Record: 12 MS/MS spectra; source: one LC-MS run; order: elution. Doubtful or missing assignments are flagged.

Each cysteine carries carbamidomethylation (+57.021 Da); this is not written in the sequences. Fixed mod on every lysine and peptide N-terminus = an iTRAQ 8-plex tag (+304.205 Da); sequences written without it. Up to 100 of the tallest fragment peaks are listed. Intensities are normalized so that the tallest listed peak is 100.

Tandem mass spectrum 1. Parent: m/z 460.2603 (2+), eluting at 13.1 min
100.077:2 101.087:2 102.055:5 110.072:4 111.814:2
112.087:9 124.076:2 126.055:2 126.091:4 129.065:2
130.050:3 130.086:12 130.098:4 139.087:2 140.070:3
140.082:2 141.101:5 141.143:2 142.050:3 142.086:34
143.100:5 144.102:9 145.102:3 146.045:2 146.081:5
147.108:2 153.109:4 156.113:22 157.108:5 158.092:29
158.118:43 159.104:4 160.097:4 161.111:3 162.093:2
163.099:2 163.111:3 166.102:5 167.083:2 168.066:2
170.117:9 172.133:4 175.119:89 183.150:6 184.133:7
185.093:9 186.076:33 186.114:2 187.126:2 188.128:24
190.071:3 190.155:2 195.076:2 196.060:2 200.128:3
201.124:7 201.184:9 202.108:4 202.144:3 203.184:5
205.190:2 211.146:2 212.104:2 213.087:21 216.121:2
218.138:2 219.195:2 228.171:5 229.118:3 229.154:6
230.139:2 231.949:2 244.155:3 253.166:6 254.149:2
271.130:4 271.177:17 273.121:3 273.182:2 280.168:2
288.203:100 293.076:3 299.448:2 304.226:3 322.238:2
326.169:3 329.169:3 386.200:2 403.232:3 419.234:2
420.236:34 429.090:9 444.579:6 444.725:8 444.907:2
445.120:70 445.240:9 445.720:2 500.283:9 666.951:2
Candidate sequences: not identified
Observed mass: 918.506 Da

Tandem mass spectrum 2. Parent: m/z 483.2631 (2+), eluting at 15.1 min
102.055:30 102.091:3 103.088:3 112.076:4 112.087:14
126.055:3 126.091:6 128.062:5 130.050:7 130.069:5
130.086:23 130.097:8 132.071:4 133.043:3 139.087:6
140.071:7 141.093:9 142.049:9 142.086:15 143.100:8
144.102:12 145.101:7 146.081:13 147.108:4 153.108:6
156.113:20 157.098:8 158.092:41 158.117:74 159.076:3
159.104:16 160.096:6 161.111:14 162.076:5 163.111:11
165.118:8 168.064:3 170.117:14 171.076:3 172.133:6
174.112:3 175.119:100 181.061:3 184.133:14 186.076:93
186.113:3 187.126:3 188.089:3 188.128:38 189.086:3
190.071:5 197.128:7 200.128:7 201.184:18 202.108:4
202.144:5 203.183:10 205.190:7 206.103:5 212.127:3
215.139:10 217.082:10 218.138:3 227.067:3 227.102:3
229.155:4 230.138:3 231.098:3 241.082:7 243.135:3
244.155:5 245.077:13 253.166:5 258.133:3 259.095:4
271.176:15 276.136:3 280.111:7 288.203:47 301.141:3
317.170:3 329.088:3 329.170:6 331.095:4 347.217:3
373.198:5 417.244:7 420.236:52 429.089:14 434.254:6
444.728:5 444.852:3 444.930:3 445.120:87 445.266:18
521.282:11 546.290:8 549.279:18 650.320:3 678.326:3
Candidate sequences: unassigned
Observed mass: 964.512 Da

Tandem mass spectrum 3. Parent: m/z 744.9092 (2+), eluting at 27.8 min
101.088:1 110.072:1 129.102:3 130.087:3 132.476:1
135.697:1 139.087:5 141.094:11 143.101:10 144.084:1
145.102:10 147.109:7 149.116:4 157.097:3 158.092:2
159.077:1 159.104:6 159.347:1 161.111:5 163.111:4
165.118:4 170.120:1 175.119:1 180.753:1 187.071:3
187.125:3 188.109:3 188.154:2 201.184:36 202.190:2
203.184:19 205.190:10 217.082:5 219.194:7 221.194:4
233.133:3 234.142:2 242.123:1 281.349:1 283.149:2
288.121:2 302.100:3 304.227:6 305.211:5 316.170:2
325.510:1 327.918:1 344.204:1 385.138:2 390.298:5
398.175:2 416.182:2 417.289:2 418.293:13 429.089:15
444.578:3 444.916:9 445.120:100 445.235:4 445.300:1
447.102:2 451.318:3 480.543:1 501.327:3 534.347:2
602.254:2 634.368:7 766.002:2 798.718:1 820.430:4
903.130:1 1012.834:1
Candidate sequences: unknown
Observed mass: 1487.804 Da

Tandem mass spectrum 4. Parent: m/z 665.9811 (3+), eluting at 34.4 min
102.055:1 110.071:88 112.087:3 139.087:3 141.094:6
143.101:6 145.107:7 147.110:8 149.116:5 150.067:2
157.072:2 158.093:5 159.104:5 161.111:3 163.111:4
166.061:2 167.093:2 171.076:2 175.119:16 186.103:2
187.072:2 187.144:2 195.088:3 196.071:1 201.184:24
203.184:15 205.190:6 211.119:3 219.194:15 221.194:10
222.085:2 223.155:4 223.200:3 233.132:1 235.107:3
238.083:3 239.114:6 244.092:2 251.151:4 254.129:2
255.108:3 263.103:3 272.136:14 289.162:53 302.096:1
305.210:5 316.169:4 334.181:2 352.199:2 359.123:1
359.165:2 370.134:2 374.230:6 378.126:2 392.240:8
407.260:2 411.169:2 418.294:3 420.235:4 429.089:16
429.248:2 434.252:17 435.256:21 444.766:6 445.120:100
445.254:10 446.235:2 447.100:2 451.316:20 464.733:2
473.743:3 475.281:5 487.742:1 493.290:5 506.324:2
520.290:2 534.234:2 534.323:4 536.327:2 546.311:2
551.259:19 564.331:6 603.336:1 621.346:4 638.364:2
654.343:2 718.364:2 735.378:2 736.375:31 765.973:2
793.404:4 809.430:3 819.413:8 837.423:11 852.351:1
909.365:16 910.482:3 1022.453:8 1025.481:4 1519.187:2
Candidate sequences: no confident match
Observed mass: 1994.921 Da

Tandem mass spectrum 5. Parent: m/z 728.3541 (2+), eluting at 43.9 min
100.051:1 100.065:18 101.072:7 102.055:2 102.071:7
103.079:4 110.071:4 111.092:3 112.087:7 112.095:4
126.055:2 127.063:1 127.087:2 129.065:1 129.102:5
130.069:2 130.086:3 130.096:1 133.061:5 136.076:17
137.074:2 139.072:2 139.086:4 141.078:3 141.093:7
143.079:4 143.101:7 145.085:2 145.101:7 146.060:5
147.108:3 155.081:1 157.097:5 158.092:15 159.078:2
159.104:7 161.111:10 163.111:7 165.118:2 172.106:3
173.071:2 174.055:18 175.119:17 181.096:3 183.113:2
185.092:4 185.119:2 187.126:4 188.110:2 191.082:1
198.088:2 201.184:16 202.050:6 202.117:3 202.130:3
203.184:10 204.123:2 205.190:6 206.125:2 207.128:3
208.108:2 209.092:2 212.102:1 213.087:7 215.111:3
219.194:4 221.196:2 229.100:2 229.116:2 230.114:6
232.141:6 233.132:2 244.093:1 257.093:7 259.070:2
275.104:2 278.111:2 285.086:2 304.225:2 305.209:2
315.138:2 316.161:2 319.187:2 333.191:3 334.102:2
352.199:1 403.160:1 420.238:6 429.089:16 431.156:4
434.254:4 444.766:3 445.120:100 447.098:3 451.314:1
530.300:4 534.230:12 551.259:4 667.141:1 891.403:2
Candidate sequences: unknown
Observed mass: 1454.694 Da

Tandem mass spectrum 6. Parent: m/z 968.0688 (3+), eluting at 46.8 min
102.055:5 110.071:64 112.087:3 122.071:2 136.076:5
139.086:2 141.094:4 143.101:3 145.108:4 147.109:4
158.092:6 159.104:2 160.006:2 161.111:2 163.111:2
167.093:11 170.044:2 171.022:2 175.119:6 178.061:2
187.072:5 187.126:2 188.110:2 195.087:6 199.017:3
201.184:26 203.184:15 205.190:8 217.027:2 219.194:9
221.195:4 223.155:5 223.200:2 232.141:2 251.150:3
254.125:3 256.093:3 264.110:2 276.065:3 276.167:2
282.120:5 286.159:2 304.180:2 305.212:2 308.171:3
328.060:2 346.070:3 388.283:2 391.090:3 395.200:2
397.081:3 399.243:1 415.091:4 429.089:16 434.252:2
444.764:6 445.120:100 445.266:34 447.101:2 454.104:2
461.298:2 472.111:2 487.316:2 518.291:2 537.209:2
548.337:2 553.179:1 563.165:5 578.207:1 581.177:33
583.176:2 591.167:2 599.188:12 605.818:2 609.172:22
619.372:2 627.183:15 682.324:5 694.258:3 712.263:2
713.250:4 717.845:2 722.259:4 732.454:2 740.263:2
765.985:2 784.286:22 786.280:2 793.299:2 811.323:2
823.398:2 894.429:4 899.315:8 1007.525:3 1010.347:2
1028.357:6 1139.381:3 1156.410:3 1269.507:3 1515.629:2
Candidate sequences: no reliable match
Observed mass: 2901.185 Da

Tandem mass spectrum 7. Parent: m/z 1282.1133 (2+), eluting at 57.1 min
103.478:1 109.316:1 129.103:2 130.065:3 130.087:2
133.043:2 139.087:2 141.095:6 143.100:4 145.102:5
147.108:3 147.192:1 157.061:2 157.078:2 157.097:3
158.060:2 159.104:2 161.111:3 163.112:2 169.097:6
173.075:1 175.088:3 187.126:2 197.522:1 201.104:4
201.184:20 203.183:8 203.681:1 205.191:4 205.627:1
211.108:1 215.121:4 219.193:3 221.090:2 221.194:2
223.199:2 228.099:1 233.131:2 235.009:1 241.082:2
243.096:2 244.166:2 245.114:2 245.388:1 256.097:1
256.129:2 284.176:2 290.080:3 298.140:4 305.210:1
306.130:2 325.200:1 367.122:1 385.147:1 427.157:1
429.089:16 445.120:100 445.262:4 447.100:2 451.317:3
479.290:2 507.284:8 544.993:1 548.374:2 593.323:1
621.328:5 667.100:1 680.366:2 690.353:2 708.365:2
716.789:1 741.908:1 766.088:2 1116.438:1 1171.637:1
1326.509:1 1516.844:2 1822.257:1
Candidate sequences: no peptide assigned
Observed mass: 2562.212 Da

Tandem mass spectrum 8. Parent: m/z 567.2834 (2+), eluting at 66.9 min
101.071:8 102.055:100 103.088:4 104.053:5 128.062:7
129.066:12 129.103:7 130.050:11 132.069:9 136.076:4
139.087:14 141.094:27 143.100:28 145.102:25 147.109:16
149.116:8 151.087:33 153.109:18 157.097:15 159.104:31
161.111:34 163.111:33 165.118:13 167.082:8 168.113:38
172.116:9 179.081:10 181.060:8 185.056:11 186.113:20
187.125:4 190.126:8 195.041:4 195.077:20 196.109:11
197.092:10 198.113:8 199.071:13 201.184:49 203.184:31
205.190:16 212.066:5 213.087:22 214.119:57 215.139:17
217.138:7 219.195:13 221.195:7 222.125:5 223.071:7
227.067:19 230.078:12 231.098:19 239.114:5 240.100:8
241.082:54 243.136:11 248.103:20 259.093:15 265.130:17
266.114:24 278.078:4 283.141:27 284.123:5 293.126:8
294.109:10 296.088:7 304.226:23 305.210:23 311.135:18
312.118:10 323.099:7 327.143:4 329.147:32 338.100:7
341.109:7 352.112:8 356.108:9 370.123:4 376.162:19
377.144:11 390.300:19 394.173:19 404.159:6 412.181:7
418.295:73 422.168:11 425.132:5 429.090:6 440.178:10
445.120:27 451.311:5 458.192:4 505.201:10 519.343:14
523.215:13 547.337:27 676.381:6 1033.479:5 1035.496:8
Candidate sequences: no peptide assigned
Observed mass: 1132.552 Da

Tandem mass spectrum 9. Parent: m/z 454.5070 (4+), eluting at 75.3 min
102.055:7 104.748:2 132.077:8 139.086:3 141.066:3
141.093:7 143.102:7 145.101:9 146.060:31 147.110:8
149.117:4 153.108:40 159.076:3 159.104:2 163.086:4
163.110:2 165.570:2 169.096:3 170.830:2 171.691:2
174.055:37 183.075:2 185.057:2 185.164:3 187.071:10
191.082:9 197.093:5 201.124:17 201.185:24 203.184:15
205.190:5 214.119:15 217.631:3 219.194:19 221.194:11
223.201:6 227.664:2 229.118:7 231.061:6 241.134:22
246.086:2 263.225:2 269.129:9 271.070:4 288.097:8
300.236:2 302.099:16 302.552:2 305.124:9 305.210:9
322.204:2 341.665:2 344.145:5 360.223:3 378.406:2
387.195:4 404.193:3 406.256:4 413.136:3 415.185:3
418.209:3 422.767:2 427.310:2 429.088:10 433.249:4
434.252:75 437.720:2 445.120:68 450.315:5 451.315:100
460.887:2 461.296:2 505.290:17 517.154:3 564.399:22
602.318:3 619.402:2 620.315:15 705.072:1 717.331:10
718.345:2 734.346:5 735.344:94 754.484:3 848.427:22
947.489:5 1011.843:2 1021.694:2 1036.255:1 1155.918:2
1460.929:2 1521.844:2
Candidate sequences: unknown
Observed mass: 1813.999 Da

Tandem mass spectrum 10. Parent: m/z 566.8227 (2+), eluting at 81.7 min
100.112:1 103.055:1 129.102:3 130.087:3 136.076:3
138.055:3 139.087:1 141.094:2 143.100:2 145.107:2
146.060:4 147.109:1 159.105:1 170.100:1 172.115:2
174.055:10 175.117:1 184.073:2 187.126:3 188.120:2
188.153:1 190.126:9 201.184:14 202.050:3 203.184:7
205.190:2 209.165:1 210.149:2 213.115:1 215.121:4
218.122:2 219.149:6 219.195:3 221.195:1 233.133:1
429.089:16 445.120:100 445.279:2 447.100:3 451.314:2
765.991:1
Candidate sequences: unidentified
Observed mass: 1131.631 Da

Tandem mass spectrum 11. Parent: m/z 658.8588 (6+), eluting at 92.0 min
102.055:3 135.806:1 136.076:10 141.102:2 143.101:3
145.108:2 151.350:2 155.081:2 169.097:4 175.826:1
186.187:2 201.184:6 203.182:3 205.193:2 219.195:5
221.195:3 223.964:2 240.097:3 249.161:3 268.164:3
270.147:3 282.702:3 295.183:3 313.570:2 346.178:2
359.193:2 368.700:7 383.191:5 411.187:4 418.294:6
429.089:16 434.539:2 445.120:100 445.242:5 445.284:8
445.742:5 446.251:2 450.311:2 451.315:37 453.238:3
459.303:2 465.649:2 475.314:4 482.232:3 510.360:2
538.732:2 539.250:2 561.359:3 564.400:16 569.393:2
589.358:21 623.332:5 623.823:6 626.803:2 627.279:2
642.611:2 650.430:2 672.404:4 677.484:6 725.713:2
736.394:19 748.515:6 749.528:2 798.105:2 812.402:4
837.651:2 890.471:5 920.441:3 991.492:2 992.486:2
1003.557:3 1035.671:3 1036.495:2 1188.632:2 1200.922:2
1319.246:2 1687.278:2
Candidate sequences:
- LGGGM[+15.9949]PGLGQGPPTDAPAVDTAEQVYISSLALLK: highly likely
Monoisotopic mass: 3947.1175 Da
Protein match: Proteasome (Prosome, macropain) 26S subunit, non-ATPase, 14 (Psmd14, A0A0G2JZJ1)
Observed mass: 3947.109 Da
Peak annotations: 451.32 is y1 | 564.40 is y2 | 282.70 is y2^2 | 677.48 is y3 | 748.52 is y4 | 1035.67 is y7 | 418.29 is b1 | 475.31 is b2 | 589.36 is b4 | 736.39 is b5 | 890.47 is b7 | 1003.56 is b8 | 1188.63 is b10 | 672.40 is b5-CH4SO | 561.36 is a4 | 268.16 is int(PGL) | 359.19 is int(SSLA) | 383.19 is int(PAVD) | 411.19 is int(PPTD) | 453.24 is int(PGLGQ) | 102.06 is immonium E | 136.08 is immonium Y | 749.53 is y4 iso1

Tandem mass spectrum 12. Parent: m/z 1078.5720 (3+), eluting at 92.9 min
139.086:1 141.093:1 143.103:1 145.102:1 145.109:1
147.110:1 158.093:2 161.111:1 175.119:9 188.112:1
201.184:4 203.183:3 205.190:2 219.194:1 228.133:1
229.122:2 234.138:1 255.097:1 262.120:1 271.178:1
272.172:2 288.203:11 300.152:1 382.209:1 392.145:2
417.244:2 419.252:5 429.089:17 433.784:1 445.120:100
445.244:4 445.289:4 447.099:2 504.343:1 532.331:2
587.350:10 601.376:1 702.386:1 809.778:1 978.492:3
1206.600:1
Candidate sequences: not identified
Observed mass: 3232.694 Da

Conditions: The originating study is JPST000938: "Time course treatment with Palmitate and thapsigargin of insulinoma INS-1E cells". The material is from Rattus rattus. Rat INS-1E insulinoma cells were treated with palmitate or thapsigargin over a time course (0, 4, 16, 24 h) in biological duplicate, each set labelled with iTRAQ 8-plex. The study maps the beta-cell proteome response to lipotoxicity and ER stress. The sample: material: INS-1E insulinoma cells; strain: INS-1E. Proteins were cut into peptides with trypsin. Tandem mass spectra were obtained on LTQ Orbitrap Velos by means of HCD fragmentation.